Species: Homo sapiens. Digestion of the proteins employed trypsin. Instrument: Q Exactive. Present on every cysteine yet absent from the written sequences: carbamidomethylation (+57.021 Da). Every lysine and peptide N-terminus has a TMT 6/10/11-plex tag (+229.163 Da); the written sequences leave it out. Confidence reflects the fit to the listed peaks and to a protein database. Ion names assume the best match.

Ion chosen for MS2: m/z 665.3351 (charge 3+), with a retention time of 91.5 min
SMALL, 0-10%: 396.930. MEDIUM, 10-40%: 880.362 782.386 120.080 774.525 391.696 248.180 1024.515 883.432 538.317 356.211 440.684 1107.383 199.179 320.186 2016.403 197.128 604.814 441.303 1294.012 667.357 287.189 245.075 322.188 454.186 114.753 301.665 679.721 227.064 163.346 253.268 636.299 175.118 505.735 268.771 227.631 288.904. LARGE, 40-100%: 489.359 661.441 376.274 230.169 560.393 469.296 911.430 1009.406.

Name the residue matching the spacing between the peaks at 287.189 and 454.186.
The interval measures 166.997 and matches serine (S) with phosphorylation, residue mass 166.998.

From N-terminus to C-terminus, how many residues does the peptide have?
Length: 13 residues.

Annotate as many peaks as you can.
376.274 → y1+
489.359 → y2+
560.393 → y3+
661.441 → y4+
774.525 → y5+
287.189 → b1+
454.186 → b2+
1107.383 → b7+
356.211 → b2-H3PO4+
469.296 → b3-H3PO4+
636.299 → b4-H3PO4+
880.362 → b6-H3PO4+
1009.406 → b7-H3PO4+
227.064 → int(ED-H2O)
245.075 → int(ED)
230.169 → tag ion

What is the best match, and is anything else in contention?
GS[+79.9663]IS[+79.9663]EDELITAIK (0.99)

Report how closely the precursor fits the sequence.
Taking 665.3349 as the calculated m/z, the error equals +0.4 ppm.

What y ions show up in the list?
y1, y2, y3, y4 and y5.